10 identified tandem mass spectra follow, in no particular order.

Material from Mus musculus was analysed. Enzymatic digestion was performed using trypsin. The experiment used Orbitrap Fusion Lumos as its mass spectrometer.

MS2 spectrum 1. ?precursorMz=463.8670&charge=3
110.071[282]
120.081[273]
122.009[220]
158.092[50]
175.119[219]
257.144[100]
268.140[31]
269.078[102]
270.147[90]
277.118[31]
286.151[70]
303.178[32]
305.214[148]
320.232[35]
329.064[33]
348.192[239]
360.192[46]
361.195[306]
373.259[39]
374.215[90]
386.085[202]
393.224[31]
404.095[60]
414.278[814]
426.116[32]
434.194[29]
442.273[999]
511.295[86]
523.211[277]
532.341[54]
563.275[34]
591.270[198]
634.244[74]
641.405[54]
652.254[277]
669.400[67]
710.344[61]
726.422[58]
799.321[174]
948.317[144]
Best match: [+304.2071]-HC[+45.9877]FEC[+45.9877]AQR
ID confidence: probable, 90%
Peak assignments:
m/z 175.12: y1
m/z 303.18: y2
m/z 374.22: y3
m/z 523.21: y4
m/z 652.25: y5
m/z 799.32: y6
m/z 948.32: y7
m/z 442.27: b1
m/z 591.27: b2
m/z 434.19: b4++
m/z 158.09: y1-NH3
m/z 286.15: y2-NH3
m/z 634.24: y5-H2O
m/z 414.28: a1
m/z 563.28: a2
m/z 710.34: a3
m/z 277.12: internal FE
m/z 426.12: internal C[+45.9877]FE
m/z 110.07: imm. H
m/z 120.08: imm. F
m/z 305.21: cleaved tag

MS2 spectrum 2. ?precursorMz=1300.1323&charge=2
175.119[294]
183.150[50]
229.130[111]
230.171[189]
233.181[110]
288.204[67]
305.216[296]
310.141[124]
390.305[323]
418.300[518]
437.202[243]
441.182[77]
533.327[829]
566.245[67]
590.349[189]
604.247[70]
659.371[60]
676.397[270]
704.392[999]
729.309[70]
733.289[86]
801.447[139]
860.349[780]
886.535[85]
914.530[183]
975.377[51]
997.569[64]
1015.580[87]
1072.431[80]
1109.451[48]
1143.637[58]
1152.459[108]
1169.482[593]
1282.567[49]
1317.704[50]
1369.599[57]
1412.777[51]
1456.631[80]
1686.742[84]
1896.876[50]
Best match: [+304.2071]-LDGNPLTQSSLPPDMYEC[+45.9877]LR
ID confidence: probable, 90%
Peak assignments:
m/z 175.12: y1
m/z 288.20: y2
m/z 437.20: y3
m/z 566.25: y4
m/z 729.31: y5
m/z 860.35: y6
m/z 975.38: y7
m/z 1072.43: y8
m/z 1169.48: y9
m/z 1282.57: y10
m/z 1369.60: y11
m/z 1456.63: y12
m/z 418.30: b1
m/z 533.33: b2
m/z 590.35: b3
m/z 704.39: b4
m/z 801.45: b5
m/z 914.53: b6
m/z 1015.58: b7
m/z 1143.64: b8
m/z 1317.70: b10
m/z 1152.46: y9-NH3
m/z 997.57: b7-H2O
m/z 1412.78: b11-H2O
m/z 390.31: a1
m/z 676.40: a4
m/z 886.54: a6
m/z 310.14: internal PPD
m/z 441.18: internal PPDM
m/z 604.25: internal PPDMY
m/z 733.29: internal PPDMYE
m/z 305.22: cleaved tag

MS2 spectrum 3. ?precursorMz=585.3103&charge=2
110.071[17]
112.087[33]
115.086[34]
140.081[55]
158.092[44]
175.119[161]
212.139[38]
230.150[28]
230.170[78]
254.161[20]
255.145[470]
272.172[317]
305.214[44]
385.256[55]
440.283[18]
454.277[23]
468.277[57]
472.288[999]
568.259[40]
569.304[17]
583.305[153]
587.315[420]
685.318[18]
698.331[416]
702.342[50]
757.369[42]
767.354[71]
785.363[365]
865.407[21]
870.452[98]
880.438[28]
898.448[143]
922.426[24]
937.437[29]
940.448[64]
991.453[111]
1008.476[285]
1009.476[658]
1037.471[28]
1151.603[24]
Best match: [TMTpro]-YDDSIPR
ID confidence: confident, 99%
Peak assignments:
m/z 175.12: y1
m/z 272.17: y2
m/z 385.26: y3
m/z 472.29: y4
m/z 587.32: y5
m/z 702.34: y6
m/z 468.28: b1
m/z 583.31: b2
m/z 698.33: b3
m/z 785.36: b4
m/z 898.45: b5
m/z 158.09: y1-NH3
m/z 254.16: y2-H2O
m/z 255.15: y2-NH3
m/z 454.28: y4-H2O
m/z 569.30: y5-H2O
m/z 685.32: y6-NH3
m/z 767.35: b4-H2O
m/z 880.44: b5-H2O
m/z 440.28: a1
m/z 757.37: a4
m/z 870.45: a5
m/z 112.09: imm. R-NH3
m/z 305.21: cleaved tag

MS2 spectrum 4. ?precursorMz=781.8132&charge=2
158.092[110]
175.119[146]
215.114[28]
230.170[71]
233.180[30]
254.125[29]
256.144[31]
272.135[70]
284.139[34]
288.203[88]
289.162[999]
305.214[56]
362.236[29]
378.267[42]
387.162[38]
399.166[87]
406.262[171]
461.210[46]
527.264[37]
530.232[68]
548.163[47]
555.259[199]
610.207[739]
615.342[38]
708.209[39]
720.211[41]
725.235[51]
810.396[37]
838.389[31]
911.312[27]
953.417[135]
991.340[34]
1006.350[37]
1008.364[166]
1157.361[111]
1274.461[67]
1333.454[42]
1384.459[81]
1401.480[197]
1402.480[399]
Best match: [+304.2071]-TC[+45.9877]PWDC[+45.9877]GDGGR
ID confidence: probable, 90%
Peak assignments:
m/z 175.12: y1
m/z 289.16: y3
m/z 461.21: y5
m/z 610.21: y6
m/z 725.24: y7
m/z 911.31: y8
m/z 1008.36: y9
m/z 1157.36: y10
m/z 406.26: b1
m/z 555.26: b2
m/z 838.39: b4
m/z 953.42: b5
m/z 1274.46: b8
m/z 158.09: y1-NH3
m/z 215.11: y2-NH3
m/z 272.14: y3-NH3
m/z 387.16: y4-NH3
m/z 708.21: y7-NH3
m/z 991.34: y9-NH3
m/z 378.27: a1
m/z 527.26: a2
m/z 810.40: a4
m/z 256.14: internal PW-CO
m/z 284.14: internal PW
m/z 399.17: internal PWD
m/z 548.16: internal C[+45.9877]PWD
m/z 720.21: internal PWDC[+45.9877]GD
m/z 305.21: cleaved tag

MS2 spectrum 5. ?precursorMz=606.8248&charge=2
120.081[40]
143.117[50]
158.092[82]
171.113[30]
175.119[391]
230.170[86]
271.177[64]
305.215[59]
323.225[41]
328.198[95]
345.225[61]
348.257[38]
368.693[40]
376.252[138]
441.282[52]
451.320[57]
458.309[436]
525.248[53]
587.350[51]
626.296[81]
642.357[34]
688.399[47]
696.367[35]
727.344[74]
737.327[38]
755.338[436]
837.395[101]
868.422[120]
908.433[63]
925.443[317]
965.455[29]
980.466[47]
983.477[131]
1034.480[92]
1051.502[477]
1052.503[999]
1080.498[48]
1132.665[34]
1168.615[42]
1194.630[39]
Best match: [+304.2071]-AC[+45.9877]TELGIR
ID confidence: probable, 90%
Peak assignments:
m/z 175.12: y1
m/z 345.23: y3
m/z 458.31: y4
m/z 587.35: y5
m/z 688.40: y6
m/z 837.40: y7
m/z 376.25: b1
m/z 525.25: b2
m/z 626.30: b3
m/z 755.34: b4
m/z 868.42: b5
m/z 925.44: b6
m/z 158.09: y1-NH3
m/z 271.18: y2-NH3
m/z 328.20: y3-NH3
m/z 441.28: y4-NH3
m/z 737.33: b4-H2O
m/z 348.26: a1
m/z 727.34: a4
m/z 143.12: internal LG-CO
m/z 171.11: internal LG
m/z 305.22: cleaved tag

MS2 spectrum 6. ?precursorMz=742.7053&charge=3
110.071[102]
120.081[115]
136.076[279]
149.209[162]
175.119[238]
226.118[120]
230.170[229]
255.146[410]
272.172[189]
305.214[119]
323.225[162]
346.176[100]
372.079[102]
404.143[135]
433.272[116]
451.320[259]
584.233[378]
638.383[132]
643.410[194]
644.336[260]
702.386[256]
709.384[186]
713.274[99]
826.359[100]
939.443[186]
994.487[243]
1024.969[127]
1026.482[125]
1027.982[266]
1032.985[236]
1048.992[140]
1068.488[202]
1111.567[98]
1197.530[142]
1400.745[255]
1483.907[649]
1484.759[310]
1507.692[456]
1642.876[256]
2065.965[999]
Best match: [+304.2071]-SGNRPNVEEILEYC[+45.9877]PR
ID confidence: probable, 90%
Peak assignments:
m/z 175.12: y1
m/z 272.17: y2
m/z 584.23: y4
m/z 713.27: y5
m/z 826.36: y6
m/z 939.44: y7
m/z 1068.49: y8
m/z 1197.53: y9
m/z 1507.69: y12
m/z 644.34: b9++
m/z 1400.75: b10
m/z 1642.88: b12
m/z 255.15: y2-NH3
m/z 404.14: y3-NH3
m/z 702.39: b4-NH3
m/z 136.08: imm. Y
m/z 305.21: cleaved tag

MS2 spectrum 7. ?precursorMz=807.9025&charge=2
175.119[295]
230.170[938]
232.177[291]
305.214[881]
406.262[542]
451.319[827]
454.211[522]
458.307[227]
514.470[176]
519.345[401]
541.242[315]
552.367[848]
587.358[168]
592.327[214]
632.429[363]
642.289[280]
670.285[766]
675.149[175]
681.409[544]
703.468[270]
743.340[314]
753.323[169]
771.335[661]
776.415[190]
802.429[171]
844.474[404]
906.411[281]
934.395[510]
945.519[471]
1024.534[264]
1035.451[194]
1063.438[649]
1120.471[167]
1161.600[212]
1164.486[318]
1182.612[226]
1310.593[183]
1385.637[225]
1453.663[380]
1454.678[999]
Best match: [+304.2071]-C[+45.9877]SETYETK[+304.2071]
ID confidence: probable, 90%
Peak assignments:
m/z 451.32: y1
m/z 552.37: y2
m/z 681.41: y3
m/z 844.47: y4
m/z 945.52: y5
m/z 1161.60: y7
m/z 454.21: b1
m/z 541.24: b2
m/z 670.29: b3
m/z 771.34: b4
m/z 934.40: b5
m/z 1063.44: b6
m/z 1164.49: b7
m/z 753.32: b4-H2O
m/z 642.29: a3
m/z 743.34: a4
m/z 305.21: cleaved tag

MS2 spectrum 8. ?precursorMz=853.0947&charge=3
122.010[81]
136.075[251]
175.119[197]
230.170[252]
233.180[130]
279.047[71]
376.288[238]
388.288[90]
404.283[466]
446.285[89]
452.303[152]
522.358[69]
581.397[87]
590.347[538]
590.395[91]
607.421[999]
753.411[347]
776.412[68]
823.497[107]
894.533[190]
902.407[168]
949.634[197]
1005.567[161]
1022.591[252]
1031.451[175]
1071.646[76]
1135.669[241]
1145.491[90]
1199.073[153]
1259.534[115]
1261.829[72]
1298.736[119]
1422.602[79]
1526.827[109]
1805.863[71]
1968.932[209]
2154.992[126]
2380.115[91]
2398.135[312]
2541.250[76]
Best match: [+304.2071]-VADYC[+45.9877]ENNYIQATDK[+304.2071]R
ID confidence: probable, 90%
Peak assignments:
m/z 175.12: y1
m/z 607.42: y2
m/z 823.50: y4
m/z 894.53: y5
m/z 1022.59: y6
m/z 1135.67: y7
m/z 1298.74: y8
m/z 1526.83: y10
m/z 404.28: b1
m/z 590.35: b3
m/z 753.41: b4
m/z 902.41: b5
m/z 1031.45: b6
m/z 1145.49: b7
m/z 1259.53: b8
m/z 1422.60: b9
m/z 590.40: y2-NH3
m/z 1005.57: y6-NH3
m/z 376.29: a1
m/z 279.05: internal C[+45.9877]E
m/z 136.08: imm. Y

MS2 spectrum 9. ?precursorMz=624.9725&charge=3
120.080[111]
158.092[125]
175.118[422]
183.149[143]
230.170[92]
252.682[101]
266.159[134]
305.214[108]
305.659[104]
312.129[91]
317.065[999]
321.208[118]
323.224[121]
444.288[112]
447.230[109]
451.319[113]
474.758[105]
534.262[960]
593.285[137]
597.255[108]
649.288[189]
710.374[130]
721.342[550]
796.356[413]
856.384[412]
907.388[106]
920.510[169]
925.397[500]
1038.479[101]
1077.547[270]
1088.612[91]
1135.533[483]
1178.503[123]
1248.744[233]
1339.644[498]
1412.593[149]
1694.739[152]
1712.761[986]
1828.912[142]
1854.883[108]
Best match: [+304.2071]-RC[+45.9877]QPIEFDSTGNR
ID confidence: probable, 90%
Peak assignments:
m/z 175.12: y1
m/z 447.23: y4
m/z 534.26: y5
m/z 649.29: y6
m/z 796.36: y7
m/z 925.40: y8
m/z 1038.48: y9
m/z 1135.53: y10
m/z 1412.59: y12
m/z 305.66: b2++
m/z 474.76: b5++
m/z 1077.55: b6
m/z 1339.64: b8
m/z 158.09: y1-NH3
m/z 907.39: y8-H2O
m/z 593.29: b2-NH3
m/z 721.34: b3-NH3
m/z 710.37: a3
m/z 120.08: imm. F
m/z 305.21: cleaved tag

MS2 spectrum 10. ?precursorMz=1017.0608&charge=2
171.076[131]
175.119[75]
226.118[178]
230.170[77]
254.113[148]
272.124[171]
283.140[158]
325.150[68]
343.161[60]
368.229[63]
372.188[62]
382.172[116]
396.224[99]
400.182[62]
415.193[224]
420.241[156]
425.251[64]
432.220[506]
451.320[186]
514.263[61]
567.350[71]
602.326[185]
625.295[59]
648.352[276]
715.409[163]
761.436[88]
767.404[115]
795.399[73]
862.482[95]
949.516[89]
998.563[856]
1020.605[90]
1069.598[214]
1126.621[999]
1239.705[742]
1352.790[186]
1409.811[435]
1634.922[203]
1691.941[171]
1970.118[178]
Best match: [TMTpro]-DIDITSPEFM[Oxidation]IK[TMTpro]
ID confidence: probable, 90%
Peak assignments:
m/z 451.32: y1
m/z 420.24: b1
m/z 648.35: b3
m/z 761.44: b4
m/z 862.48: b5
m/z 949.52: b6
m/z 1020.61: y6-CH4SO